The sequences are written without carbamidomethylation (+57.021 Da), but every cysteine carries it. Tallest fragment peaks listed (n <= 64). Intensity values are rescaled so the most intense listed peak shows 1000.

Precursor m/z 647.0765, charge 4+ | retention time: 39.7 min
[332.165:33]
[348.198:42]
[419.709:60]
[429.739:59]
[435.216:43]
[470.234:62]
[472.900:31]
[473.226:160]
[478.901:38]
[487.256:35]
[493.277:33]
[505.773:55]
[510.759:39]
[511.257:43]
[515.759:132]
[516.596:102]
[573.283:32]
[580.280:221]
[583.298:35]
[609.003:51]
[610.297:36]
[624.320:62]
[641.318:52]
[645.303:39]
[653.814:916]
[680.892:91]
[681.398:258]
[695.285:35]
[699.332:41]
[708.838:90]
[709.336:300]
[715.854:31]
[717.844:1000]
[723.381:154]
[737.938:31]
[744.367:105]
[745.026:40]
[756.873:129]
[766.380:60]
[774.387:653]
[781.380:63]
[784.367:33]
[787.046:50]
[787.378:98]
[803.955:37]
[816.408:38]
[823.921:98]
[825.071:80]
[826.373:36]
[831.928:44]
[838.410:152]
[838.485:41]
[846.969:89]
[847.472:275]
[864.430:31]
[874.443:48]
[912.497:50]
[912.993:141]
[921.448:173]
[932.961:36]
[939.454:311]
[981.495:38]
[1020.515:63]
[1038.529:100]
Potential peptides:
1) ILEHMVDTVLQFEGDRNHIYR (99%)
Modified residues: none
Calculated monoisotopic mass: 2584.2856 Da
Error: -3.4 ppm
Bond coverage: 13 of 20
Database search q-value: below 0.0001
Peak annotations:
[332.165:33] ?
[348.198:42] ?
[419.709:60] b7²⁺
[429.739:59] y6²⁺
[435.216:43] ?
[470.234:62] b8²⁺
[472.900:31] ?
[473.226:160] ?
[478.901:38] y11³⁺
[487.256:35] y7²⁺
[493.277:33] b4
[505.773:55] ?
[510.759:39] b9-H2O²⁺
[511.257:43] b9-H2O²⁺+i
[515.759:132] y8²⁺
[516.596:102] y12³⁺
[573.283:32] ?
[580.280:221] y9²⁺
[583.298:35] y14³⁺
[609.003:51] ?
[610.297:36] ?
[624.320:62] b5
[641.318:52] ?
[645.303:39] y10-NH3²⁺
[653.814:916] y10²⁺
[680.892:91] ?
[681.398:258] ?
[695.285:35] ?
[699.332:41] ?
[708.838:90] y11-H2O²⁺
[709.336:300] y11-NH3²⁺
[715.854:31] ?
[717.844:1000] y11²⁺
[723.381:154] b6
[737.938:31] ?
[744.367:105] ?
[745.026:40] ?
[756.873:129] ?
[766.380:60] ?
[774.387:653] y12²⁺
[781.380:63] ?
[784.367:33] ?
[787.046:50] y19³⁺
[787.378:98] y19³⁺+i
[803.955:37] ?
[816.408:38] ?
[823.921:98] y13²⁺
[825.071:80] ?
[826.373:36] ?
[831.928:44] ?
[838.410:152] b7
[838.485:41] ?
[846.969:89] ?
[847.472:275] ?
[864.430:31] b15²⁺
[874.443:48] y14²⁺
[912.497:50] ?
[912.993:141] ?
[921.448:173] b8-H2O
[932.961:36] ?
[939.454:311] b8
[981.495:38] y16²⁺
[1020.515:63] b9-H2O
[1038.529:100] b9

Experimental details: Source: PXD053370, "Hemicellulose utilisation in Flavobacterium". Sample from Flavobacterium sp. F52. Conditions of this sample: strain: DSM2064 (UW101); material: whole cells; medium: minimal A medium with xyloglucan. Proteins were cut into peptides with trypsin. Instrument = Orbitrap Fusion.